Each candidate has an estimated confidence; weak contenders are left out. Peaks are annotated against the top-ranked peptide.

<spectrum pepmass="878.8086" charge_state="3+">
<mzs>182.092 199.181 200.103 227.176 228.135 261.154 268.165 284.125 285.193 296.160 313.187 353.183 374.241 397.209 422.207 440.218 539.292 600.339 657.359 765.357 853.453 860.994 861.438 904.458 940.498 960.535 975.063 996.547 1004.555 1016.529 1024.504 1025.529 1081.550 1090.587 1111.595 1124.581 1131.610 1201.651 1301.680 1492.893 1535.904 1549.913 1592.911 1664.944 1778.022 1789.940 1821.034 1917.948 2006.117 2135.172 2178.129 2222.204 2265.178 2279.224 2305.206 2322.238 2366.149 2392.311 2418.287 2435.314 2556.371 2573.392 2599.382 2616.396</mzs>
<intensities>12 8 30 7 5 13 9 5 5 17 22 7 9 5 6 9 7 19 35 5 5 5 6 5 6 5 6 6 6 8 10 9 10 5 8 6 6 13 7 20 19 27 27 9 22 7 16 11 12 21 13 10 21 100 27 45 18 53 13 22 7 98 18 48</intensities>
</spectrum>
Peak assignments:
ion	m/z
y2	261.154
y3	374.241
y5	600.339
y13	1592.911
y15	1821.034
y16(2+)	960.535
y18	2178.129
y19	2265.178
y20	2322.238
y21	2435.314
b2	200.103
b3	313.187
y19-17(2+)	1124.581
y20-17	2305.206
y21-17	2418.287
b2-18	182.092
b3-17	296.160
b4-17	353.183
b5-17	440.218
b10-18	1024.504
b17-17	1789.940
a3	285.193
PAD internal	284.125
PADL internal	397.209
Potential peptides:
#1 QAIGSEEVIDVRPADLIK(+100.02)PELNK - 40%

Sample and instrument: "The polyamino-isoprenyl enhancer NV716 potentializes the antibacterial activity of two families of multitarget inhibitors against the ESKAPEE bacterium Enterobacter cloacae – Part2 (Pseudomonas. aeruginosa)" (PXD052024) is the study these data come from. Sample source (organism): Pseudomonas aeruginosa BWHPSA046. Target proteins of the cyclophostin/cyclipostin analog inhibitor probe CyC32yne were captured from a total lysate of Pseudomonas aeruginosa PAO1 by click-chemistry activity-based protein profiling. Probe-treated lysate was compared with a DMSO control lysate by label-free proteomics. Recorded for this sample: strain: PAO1; material: total cell lysate; extract: streptavidin enrichment of desthiobiotin-clicked proteins. The enzyme used for digestion was trypsin. Note that the instrument was Q Exactive Plus. Fragment peaks have been charge-reduced to 1+ wherever their charge could be determined.